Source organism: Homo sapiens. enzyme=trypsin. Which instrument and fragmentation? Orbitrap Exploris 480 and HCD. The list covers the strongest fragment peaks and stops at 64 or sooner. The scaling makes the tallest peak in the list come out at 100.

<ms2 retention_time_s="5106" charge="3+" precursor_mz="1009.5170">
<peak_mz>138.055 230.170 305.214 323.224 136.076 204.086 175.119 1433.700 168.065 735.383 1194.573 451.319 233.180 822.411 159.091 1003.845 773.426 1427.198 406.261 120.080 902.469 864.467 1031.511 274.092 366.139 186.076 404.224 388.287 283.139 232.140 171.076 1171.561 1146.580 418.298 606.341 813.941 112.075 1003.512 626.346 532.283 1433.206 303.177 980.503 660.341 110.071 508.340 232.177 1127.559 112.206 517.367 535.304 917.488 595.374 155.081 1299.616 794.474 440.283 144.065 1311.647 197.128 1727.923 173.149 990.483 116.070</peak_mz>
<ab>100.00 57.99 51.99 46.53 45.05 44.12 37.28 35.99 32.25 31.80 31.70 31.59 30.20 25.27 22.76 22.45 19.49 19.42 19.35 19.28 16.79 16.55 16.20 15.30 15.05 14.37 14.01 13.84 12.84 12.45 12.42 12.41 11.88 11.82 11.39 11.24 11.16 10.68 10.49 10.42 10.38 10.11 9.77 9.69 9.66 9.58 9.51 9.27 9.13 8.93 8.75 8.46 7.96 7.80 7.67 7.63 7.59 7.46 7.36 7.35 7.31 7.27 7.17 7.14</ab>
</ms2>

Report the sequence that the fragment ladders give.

Neutral mass 3025.529 Da (precursor m/z 1009.5170, 3+).

y ions: C-terminus first, starting mass water plus a proton (19.018):
y1 175.119: +156.101 = R
y2 232.140: +57.021 = G
y3 303.177: +71.037 = A
y4 404.224: +101.047 = T
y5 532.283: +128.059 = Q
y6 660.341: +128.058 = Q
y7 773.426: +113.085 = L/I
y8 902.469: +129.043 = E
y9 1031.511: +129.042 = E
y10 1194.573: +163.062 = Y
y12 1727.923: +533.350 = a gap that may be K(+304.21) + T (this step gives no order)
From the end of the y ladder to the whole peptide (MH+): 1298.61 = residues left unassigned

The b ladder begins at 1.007 (a proton) and is read from the N-terminus:
b1 406.261: +405.254 = T with the terminal +304.21
b2 535.304: +129.043 = E
b3 606.341: +71.037 = A
b4 735.383: +129.042 = E
b5 822.411: +87.028 = S
b7 1171.561: +349.150 = a gap that may be W + Y (this step gives no order)
b8 1299.616: +128.055 = Q

So far the sequence reads (tmtpro)-TEAES<gap 349.150>Q<gap 533.350>YEELQQTAGR, with masses in place of the unread parts. Mass does not tell L from I, so L stands for either.

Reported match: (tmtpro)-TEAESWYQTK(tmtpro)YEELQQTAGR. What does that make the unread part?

WY accounts for the 349.150 gap (calc. 349.143).
TK(tmtpro) accounts for the 533.350 gap (calc. 533.350).
Total: 3025.528 Da calculated, 3025.529 Da from the precursor.

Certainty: high
Annotated peaks:
cleaved tag	305.214
immonium Y	136.076
y1	175.119
b4	735.383
y10	1194.573
b5	822.411
immonium W	159.091
precursor-NH3(3+)	1003.845
y7	773.426
b1	406.261
y8	902.469
y12(2+)	864.467
y9	1031.511
y4	404.224
y2	232.140
b7	1171.561
y16(2+)	1146.580
b3	606.341
y11(2+)	813.941
precursor-H2O(3+)	1003.512
y5	532.283
y3	303.177
y6	660.341
b13(2+)	1127.559
b2	535.304
b8	1299.616
y12	1727.923
b6-H2O	990.483